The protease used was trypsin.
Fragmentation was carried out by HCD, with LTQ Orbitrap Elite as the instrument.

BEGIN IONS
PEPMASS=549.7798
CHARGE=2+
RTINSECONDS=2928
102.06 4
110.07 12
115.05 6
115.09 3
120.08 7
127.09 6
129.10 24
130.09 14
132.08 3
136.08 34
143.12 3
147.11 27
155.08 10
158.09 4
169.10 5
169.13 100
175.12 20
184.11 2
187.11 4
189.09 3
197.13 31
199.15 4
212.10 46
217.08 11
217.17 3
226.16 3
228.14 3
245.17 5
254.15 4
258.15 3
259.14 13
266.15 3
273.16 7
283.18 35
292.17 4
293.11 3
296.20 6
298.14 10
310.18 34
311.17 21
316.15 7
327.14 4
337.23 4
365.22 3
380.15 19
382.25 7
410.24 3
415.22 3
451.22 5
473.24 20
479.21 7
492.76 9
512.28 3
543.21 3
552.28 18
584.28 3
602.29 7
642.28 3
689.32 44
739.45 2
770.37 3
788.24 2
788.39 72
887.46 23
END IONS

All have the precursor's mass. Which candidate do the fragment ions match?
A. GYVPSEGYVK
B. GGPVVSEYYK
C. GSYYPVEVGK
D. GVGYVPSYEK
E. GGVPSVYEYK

B: GGPVVSEYYK.

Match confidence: high, 99%
Labelled peaks: imm E at 102.06; b2 at 115.05; int. GP-CO at 127.09; y1-H2O at 129.10; y1-NH3 at 130.09; imm Y at 136.08; y1 at 147.11; int. GP at 155.08; int. VS-H2O at 169.10; int. PV-CO at 169.13; a3 at 184.11; int. VS at 187.11; int. SE-CO at 189.09; int. PV at 197.13; int. VV at 199.15; b3 at 212.10; int. SE at 217.08; int. GPV at 254.15; a4 at 283.18; y2-H2O at 292.17; int. EY at 293.11; int. PVV at 296.20; int. VSE-H2O at 298.14; y2 at 310.18; b4 at 311.17; int. VSE at 316.15; int. YY at 327.14; int. SEY at 380.15; a5 at 382.25; b5 at 410.24; int. VVSE at 415.22; y3 at 473.24; int. VSEY at 479.21; y8++ at 492.76; int. PVVSE at 512.28; int. SEYY at 543.21; y4-H2O at 584.28; y4 at 602.29; y5 at 689.32; y6-H2O at 770.37; y6 at 788.39; y7 at 887.46